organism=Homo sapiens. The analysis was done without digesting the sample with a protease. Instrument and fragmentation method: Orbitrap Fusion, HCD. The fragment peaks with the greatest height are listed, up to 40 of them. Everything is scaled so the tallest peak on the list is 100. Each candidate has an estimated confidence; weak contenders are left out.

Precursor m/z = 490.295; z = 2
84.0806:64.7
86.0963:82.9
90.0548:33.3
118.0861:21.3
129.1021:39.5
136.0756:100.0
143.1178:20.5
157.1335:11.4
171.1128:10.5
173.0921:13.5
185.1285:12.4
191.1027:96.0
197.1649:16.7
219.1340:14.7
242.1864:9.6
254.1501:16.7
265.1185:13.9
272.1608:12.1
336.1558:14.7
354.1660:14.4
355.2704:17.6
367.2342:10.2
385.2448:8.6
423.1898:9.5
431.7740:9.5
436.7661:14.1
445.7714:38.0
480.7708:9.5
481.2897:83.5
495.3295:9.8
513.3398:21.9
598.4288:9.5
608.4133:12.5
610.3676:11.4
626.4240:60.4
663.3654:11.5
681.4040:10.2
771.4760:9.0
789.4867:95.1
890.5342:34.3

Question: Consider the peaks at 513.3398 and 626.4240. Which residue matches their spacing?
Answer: gap=113.0842; residue=leucine or isoleucine (L/I); residue mass=113.0841

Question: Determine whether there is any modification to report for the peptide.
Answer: Modifications to report: none.

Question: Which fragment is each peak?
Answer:
mz,ion
90.05,y(1) +A
191.10,y(2) +T
354.17,y(3) +Y
242.19,b(2) +KL
355.27,b(3) +L
513.34,b(5) +GT
626.42,b(6) +I
789.49,b(7) +Y
890.53,b(8) +T
445.77,b(8)^2
173.09,y(2)-H2O
336.16,y(3)-H2O
495.33,b(5)-H2O
608.41,b(6)-H2O
771.48,b(7)-H2O
436.77,b(8)-H2O^2
598.43,a(6)
481.29,parent-H2O^2
143.12,int. LG-CO
171.11,int. LG
254.15,int. LGT-H2O
265.12,int. YT
272.16,int. LGT
385.24,int. LLGT
84.08,K-NH3 immonium
86.10,L/I immonium
136.08,Y immonium

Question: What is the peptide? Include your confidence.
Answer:
#1 KLLGTIYTA - 99%

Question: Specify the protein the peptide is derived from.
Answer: Hydroxysteroid dehydrogenase-like protein 2 (HSDL2, Q6YN16), residues 49 to 57.